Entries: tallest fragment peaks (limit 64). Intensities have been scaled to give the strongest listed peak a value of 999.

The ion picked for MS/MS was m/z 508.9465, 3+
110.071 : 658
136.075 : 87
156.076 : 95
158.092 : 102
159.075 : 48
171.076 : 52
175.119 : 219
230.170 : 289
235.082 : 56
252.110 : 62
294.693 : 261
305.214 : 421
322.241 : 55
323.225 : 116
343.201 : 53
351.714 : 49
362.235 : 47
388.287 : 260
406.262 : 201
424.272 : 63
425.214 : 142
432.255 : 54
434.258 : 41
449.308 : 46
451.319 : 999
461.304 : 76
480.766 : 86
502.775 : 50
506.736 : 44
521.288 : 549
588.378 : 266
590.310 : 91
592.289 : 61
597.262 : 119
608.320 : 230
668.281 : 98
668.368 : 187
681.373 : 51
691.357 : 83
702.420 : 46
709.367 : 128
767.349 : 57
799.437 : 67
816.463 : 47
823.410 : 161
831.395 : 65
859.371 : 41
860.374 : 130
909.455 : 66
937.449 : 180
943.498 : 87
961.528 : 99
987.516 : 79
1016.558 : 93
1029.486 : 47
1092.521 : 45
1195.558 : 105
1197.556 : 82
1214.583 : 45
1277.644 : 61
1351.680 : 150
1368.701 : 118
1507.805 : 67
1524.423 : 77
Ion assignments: 451.319 y1; 588.378 y2; 294.693 y2^2; 702.420 y3; 351.714 y3^2; 816.463 y4; 502.775 y6^2; 406.262 b1; 521.288 b2; 608.320 b3; 709.367 b4; 823.410 b5; 937.449 b6; 343.201 y3-NH3^2; 799.437 y4-NH3; 987.516 y6-NH3; 590.310 b3-H2O; 691.357 b4-H2O; 681.373 a4; 909.455 a6; 252.110 internal NH; 110.071 immonium H; 305.214 cleaved tag
Suggested sequence: (tmtpro)-TN(deam)STNNHK(tmtpro) (near certain)
Mods: a TMTpro tag on the N-terminus, deamidation on N2 and a TMTpro tag on K8 | Calculated mass: 1523.8189 Da | Precursor mass error: -0.8 ppm | Cleavages seen: 7 of 7 | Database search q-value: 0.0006 | Protein match: Neuroplastin (Nptn, P97300) | Measured neutral mass: 1523.818 Da

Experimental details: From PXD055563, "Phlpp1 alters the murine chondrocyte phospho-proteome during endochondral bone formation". The sample is from Mus musculus. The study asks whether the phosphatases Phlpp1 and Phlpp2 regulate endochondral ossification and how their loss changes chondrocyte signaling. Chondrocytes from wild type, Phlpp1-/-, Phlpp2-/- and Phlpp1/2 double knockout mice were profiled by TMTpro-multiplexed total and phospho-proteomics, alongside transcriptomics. Sample details: material: chondrocytes; extract: total protein (unenriched); fraction: 12. Proteolytic enzyme: trypsin. The peptides were measured on Orbitrap Fusion Lumos.